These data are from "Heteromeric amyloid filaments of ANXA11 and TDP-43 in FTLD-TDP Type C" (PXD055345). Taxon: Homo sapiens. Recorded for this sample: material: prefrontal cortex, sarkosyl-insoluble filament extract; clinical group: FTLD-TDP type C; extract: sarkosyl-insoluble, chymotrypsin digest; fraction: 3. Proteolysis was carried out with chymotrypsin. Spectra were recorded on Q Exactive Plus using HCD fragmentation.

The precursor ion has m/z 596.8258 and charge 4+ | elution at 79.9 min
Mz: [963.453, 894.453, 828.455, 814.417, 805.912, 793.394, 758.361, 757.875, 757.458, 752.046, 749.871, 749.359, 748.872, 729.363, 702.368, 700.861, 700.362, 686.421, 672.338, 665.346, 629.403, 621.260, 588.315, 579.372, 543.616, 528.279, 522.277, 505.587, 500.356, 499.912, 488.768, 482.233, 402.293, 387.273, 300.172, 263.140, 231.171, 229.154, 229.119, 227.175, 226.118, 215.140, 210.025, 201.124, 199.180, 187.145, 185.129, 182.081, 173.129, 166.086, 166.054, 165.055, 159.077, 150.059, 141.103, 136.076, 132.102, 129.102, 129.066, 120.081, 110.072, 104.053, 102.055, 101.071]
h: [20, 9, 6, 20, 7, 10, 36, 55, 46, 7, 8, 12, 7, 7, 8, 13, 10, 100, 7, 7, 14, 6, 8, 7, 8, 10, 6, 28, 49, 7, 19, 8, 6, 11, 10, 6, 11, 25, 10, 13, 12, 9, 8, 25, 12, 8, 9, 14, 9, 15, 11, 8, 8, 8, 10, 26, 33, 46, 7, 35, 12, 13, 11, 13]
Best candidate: DKNKQTLEKENADLAGELRVL, very strong
Elemental formula: C101H174N30O36; Calculated mass: 2383.2707 Da; Error: +1.4 ppm; Organism: Homo sapiens
Annotation:
  101.071 imm. Q
  102.055 imm. E
  129.066 internal AG
  132.102 y1
  185.129 internal LA
  187.145 internal TL-CO
  201.124 internal DL-CO
  215.140 internal TL
  226.118 b2-H2O
  229.119 internal DL
  231.171 y2
  387.273 y3
  500.356 y4
  505.587 b13+++
  629.403 y5
  686.421 y6
  700.362 b12++
  700.861 b12++ isotope
  748.872 b13-H2O++
  749.359 b13-NH3++
  757.458 y7
  757.875 b13++
  805.912 b14-NH3++
  814.417 b14++
  828.455 b7